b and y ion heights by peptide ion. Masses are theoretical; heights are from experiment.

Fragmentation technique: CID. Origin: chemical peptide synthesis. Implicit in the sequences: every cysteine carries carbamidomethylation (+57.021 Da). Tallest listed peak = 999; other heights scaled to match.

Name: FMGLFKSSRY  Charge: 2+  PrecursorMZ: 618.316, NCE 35
279.12 -- 200 b2
320.67 -- 20 y5^2+
336.14 -- 460 b3
338.18 -- 20 y2
394.21 -- 100 y6^2+
425.21 -- 130 y3
449.22 -- 120 b4
449.73 -- 20 b8^2+
450.75 -- 70 y7^2+
479.26 -- 959 y8^2+
512.25 -- 779 y4
527.78 -- 390 b9^2+
544.78 -- 450 y9^2+
596.29 -- 110 b5
640.34 -- 669 y5
724.39 -- 40 b6
787.41 -- 999 y6
811.42 -- 40 b7
900.49 -- 90 y7
957.52 -- 599 y8
1088.56 -- 20 y9

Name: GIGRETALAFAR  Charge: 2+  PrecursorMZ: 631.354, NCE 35
246.16 -- 40 y2
324.70 -- 10 y6^2+
375.22 -- 20 y7^2+
384.24 -- 130 b4
393.22 -- 100 y3
399.73 -- 10 b8^2+
435.25 -- 10 b9^2+
464.26 -- 200 y4
508.78 -- 20 b10^2+
513.28 -- 80 b5
517.79 -- 60 y9^2+
544.30 -- 20 b11^2+
546.30 -- 70 y10^2+
577.35 -- 180 y5
602.84 -- 30 y11^2+
614.33 -- 999 b6
648.38 -- 200 y6
685.36 -- 80 b7
749.43 -- 390 y7
798.45 -- 210 b8
869.48 -- 470 b9
878.47 -- 529 y8
1016.55 -- 260 b10
1087.59 -- 370 b11

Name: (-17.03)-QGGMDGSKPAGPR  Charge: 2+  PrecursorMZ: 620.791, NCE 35
272.17 -- 20 y2
313.19 -- 20 y6^2+
329.19 -- 70 y3
357.12 -- 50 b4
385.22 -- 390 y8^2+
400.23 -- 40 y4
442.73 -- 50 y9^2+
472.15 -- 90 b5
497.28 -- 999 y5
508.25 -- 20 y10^2+
529.17 -- 50 b6
536.76 -- 30 y11^2+
565.27 -- 10 y12^2+
625.38 -- 30 y6
712.41 -- 60 y7
769.43 -- 240 y8
884.46 -- 60 y9
912.39 -- 10 b10
1066.46 -- 10 b12

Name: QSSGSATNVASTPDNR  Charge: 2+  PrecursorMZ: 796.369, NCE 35
289.16 -- 226 y2
404.19 -- 16 y3
501.24 -- 999 y4
518.22 -- 16 b6
602.29 -- 451 y5
619.27 -- 16 b7
645.31 -- 16 y13^2+
688.82 -- 64 y14^2+
689.32 -- 580 y6
733.31 -- 32 b8
760.36 -- 838 y7
832.38 -- 81 b9
859.43 -- 161 y8
903.42 -- 113 b10
973.47 -- 258 y9
990.45 -- 81 b11
1074.52 -- 274 y10
1091.50 -- 210 b12
1145.55 -- 81 y11
1232.59 -- 32 y12
1289.61 -- 32 y13
1303.58 -- 81 b14
1376.64 -- 64 y14

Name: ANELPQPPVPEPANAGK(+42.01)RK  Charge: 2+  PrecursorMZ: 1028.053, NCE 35
315.13 -- 30 b3
428.21 -- 70 b4
473.32 -- 10 y3
525.27 -- 20 b5
530.34 -- 30 y4
555.31 -- 20 y10^2+
601.38 -- 30 y5
653.33 -- 100 b6
701.89 -- 999 y13^2+
715.42 -- 40 y6
750.38 -- 40 b7
765.92 -- 10 y14^2+
814.45 -- 649 y15^2+
870.99 -- 300 y16^2+
883.51 -- 310 y8
935.51 -- 60 y17^2+
946.50 -- 200 b9
955.00 -- 80 b18^2+
992.53 -- 50 y18^2+
1012.55 -- 30 y9
1109.61 -- 569 y10
1172.59 -- 80 b11
1208.67 -- 20 y11
1305.73 -- 100 y12
1402.78 -- 869 y13
1454.73 -- 20 b14
1525.76 -- 10 b15
1530.84 -- 30 y14
1627.89 -- 180 y15

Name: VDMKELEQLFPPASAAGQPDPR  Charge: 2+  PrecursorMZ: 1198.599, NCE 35
484.25 -- 20 y4
603.28 -- 20 b5
669.33 -- 20 y6
716.36 -- 30 b6
740.37 -- 30 y7
811.41 -- 20 y8
845.41 -- 40 b7
892.95 -- 110 b17^2+
898.44 -- 40 y9
956.98 -- 10 b18^2+
969.47 -- 20 y10
973.47 -- 30 b8
1026.03 -- 20 y19^2+
1063.02 -- 80 b20^2+
1066.53 -- 70 y11
1086.55 -- 130 b9
1091.55 -- 180 y20^2+
1111.54 -- 20 b21^2+
1149.07 -- 30 y21^2+
1163.58 -- 999 y12
1233.62 -- 450 b10
1310.65 -- 230 y13
1330.67 -- 40 b11
1423.73 -- 60 y14
1498.76 -- 20 b13
1551.79 -- 80 y15
1585.79 -- 30 b14
1656.83 -- 10 b15
1680.83 -- 30 y16
1727.87 -- 20 b16
1793.92 -- 30 y17
1912.95 -- 80 b18
1922.96 -- 20 y18

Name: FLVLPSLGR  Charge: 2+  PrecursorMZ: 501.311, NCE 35
261.16 -- 400 b2
265.16 -- 30 y5^2+
360.23 -- 360 b3
371.23 -- 20 y7^2+
432.26 -- 20 y4
473.31 -- 450 b4
529.31 -- 999 y5
570.36 -- 10 b5
642.39 -- 470 y6
741.46 -- 769 y7

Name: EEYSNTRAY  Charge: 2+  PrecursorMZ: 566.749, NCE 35
182.08 -- 320 y1
253.12 -- 440 y2
259.09 -- 200 b2
356.17 -- 10 y6^2+
409.22 -- 609 y3
437.71 -- 829 y7^2+
440.69 -- 20 b7^2+
476.21 -- 200 b8^2+
502.23 -- 10 y8^2+
509.19 -- 30 b4
510.27 -- 889 y4
623.23 -- 30 b5
624.31 -- 799 y5
711.34 -- 999 y6
724.28 -- 30 b6
874.41 -- 649 y7
880.38 -- 190 b7
951.42 -- 130 b8

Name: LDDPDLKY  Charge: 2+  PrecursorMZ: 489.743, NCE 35
182.08 -- 491 y1
229.12 -- 456 b2
269.65 -- 70 y4^2+
310.18 -- 193 y2
318.17 -- 18 y5^2+
344.15 -- 473 b3
375.69 -- 123 y6^2+
399.21 -- 456 b7^2+
423.26 -- 298 y3
433.20 -- 53 y7^2+
441.20 -- 35 b4
538.29 -- 88 y4
556.22 -- 193 b5
635.34 -- 789 y5
669.31 -- 315 b6
750.37 -- 999 y6
797.40 -- 456 b7
865.39 -- 228 y7

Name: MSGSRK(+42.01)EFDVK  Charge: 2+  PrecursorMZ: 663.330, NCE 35
246.18 -- 260 y2
361.21 -- 20 y3
508.28 -- 60 y4
519.23 -- 20 b5
540.74 -- 60 b9^2+
554.29 -- 30 y9^2+
590.28 -- 20 b10^2+
597.81 -- 20 y10^2+
637.32 -- 10 y5
689.34 -- 20 b6
807.42 -- 10 y6
818.38 -- 110 b7
965.45 -- 50 b8
1080.48 -- 999 b9
1179.55 -- 220 b10

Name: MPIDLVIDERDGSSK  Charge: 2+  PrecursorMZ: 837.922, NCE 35
342.18 -- 180 b3
378.20 -- 140 y4
389.69 -- 40 y7^2+
447.20 -- 20 y8^2+
457.21 -- 260 b4
493.23 -- 70 y5
503.74 -- 40 y9^2+
553.28 -- 30 y10^2+
570.30 -- 190 b5
591.81 -- 40 b10^2+
609.82 -- 200 y11^2+
649.33 -- 260 y6
667.33 -- 150 y12^2+
669.36 -- 350 b6
677.84 -- 30 b12^2+
721.35 -- 80 b13^2+
723.88 -- 230 y13^2+
764.87 -- 130 b14^2+
772.40 -- 569 y14^2+
778.37 -- 999 y7
782.45 -- 160 b7
893.40 -- 460 y8
897.48 -- 450 b8
1006.48 -- 789 y9
1026.52 -- 40 b9
1105.55 -- 509 y10
1182.62 -- 100 b10
1218.63 -- 380 y11
1297.65 -- 330 b11
1333.66 -- 260 y12
1354.67 -- 30 b12
1441.70 -- 70 b13
1446.74 -- 90 y13
1528.73 -- 80 b14
1543.80 -- 20 y14

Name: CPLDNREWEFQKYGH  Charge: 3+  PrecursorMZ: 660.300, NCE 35
213.10 -- 80 y2
252.63 -- 10 y4^2+
258.09 -- 40 b2
316.66 -- 40 y5^2+
371.17 -- 220 b3
376.16 -- 140 y3
378.68 -- 10 b6^2+
390.20 -- 170 y6^2+
443.20 -- 60 b7^2+
454.72 -- 40 y7^2+
486.20 -- 230 b4
504.26 -- 230 y4
536.24 -- 90 b8^2+
547.76 -- 200 y8^2+
600.76 -- 490 b9^2+
612.28 -- 60 y9^2+
632.32 -- 250 y5
674.29 -- 140 b10^2+
690.33 -- 70 y10^2+
738.32 -- 230 b11^2+
747.35 -- 999 y11^2+
756.35 -- 20 b6
779.38 -- 380 y6
802.37 -- 90 b12^2+
804.86 -- 669 y12^2+
861.41 -- 859 y13^2+
883.90 -- 150 b13^2+
885.39 -- 150 b7
908.43 -- 150 y7
909.93 -- 230 y14^2+
912.41 -- 649 b14^2+
1071.47 -- 50 b8
1094.51 -- 40 y8
1200.51 -- 70 b9
1347.58 -- 30 b10
1475.64 -- 20 b11

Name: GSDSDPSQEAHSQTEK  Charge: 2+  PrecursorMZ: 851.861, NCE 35
377.20 -- 50 y3
462.15 -- 70 b5
505.26 -- 20 y4
529.25 -- 20 y9^2+
572.77 -- 60 y10^2+
592.29 -- 170 y5
621.29 -- 999 y11^2+
646.23 -- 10 b7
663.76 -- 30 b13^2+
678.80 -- 60 y12^2+
714.29 -- 20 b14^2+
722.32 -- 250 y13^2+
729.35 -- 160 y6
774.29 -- 40 b8
778.81 -- 160 b15^2+
779.83 -- 90 y14^2+
800.39 -- 160 y7
903.33 -- 70 b9
929.43 -- 120 y8
974.37 -- 50 b10
1057.49 -- 30 y9
1111.43 -- 120 b11
1144.52 -- 50 y10
1198.46 -- 30 b12
1241.58 -- 350 y11
1326.52 -- 80 b13
1356.60 -- 10 y12
1427.57 -- 10 b14
1556.61 -- 30 b15